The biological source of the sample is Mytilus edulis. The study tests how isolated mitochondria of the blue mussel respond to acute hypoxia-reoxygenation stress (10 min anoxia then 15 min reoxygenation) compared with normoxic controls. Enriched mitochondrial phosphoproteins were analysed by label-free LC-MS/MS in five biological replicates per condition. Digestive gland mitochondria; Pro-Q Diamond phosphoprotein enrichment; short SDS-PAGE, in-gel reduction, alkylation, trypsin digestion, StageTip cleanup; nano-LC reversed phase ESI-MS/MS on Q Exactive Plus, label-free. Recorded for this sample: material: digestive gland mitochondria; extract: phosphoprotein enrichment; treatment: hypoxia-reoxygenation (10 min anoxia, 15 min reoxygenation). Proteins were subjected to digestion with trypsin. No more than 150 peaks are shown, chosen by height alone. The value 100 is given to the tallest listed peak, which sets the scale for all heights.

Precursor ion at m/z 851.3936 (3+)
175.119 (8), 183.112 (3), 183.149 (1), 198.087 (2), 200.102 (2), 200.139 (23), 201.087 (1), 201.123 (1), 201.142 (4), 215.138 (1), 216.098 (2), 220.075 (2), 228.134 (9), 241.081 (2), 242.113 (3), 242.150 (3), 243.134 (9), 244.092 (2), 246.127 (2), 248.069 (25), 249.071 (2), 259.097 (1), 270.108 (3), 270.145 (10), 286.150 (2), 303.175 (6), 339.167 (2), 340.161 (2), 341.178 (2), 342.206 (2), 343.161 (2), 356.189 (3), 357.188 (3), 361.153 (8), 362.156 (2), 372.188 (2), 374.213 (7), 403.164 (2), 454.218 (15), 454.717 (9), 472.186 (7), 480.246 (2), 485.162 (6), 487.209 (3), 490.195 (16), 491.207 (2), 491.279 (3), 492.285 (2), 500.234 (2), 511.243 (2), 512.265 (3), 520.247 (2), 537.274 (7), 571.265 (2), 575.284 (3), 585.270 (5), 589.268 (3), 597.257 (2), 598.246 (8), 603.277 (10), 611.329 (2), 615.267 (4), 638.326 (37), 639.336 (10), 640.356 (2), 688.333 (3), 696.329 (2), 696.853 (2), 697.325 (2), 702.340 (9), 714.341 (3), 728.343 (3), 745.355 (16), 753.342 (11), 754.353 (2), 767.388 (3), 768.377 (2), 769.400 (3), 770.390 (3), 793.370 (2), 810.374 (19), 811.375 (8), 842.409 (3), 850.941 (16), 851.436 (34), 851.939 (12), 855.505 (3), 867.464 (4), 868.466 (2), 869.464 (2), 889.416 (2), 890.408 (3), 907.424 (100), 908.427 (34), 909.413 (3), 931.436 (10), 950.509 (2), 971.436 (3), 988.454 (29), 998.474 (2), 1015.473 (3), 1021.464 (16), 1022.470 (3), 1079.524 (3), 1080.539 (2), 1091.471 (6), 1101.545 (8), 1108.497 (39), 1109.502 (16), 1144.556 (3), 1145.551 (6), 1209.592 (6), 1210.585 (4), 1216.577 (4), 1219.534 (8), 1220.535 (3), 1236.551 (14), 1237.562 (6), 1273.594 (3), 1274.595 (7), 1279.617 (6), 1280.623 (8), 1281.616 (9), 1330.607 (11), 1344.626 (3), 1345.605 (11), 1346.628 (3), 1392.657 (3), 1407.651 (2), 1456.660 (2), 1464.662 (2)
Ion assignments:
y1 175.119
y2 303.175
y3 374.213
y4 537.274
y5 638.326
y6 753.342
y7 810.374
y8 907.424
y8 2+ 454.218
y9 1021.464
y9 2+ 511.243
y10 1108.497
y11 1236.551
b2 248.069
b3 361.153
b4 490.195
b5 603.277
b6 702.340
y2-NH3 286.150
y3-NH3 357.188
y4-NH3 520.247
y8-H2O 889.416
y8-NH3 890.408
y10-NH3 1091.471
y11-NH3 1219.534
y21-NH3 2+ 1144.556
b4-H2O 472.186
b5-H2O 585.270
a2 220.075
a5 575.284
internal QS-H2O 198.087
internal AQ 200.102
internal VQ-CO 200.139
internal IE-CO 215.138
internal QS 216.098
internal VQ 228.134
internal LQ 242.150
internal IE 243.134
internal QD 244.092
internal PGD 270.108
internal VQD 343.161
internal NLQ 356.189
internal SGNL 372.188
internal C[Carbamidomethyl]IE 403.164
internal VQ-CO isotope 201.142
b2 isotope 249.071
b3 isotope 362.156
y8 2+ isotope 454.717
y7 isotope 811.375
y8 isotope 908.427
y9 isotope 1022.470
y10 isotope 1109.502
y11-NH3 isotope 1220.535
y11 isotope 1237.562
Putative IDs:
1. SC[Carbamidomethyl]IELVQDSGNLQSNPGDTYAQR (prob. 0.99)
PTMs: carbamidomethylation on C2
Elemental formula: C104H166N32O41S
Precursor error: -0.8 ppm
Explained intensity: 60%
Bonds covered: 16 of 22
Protein's organism: Mytilus edulis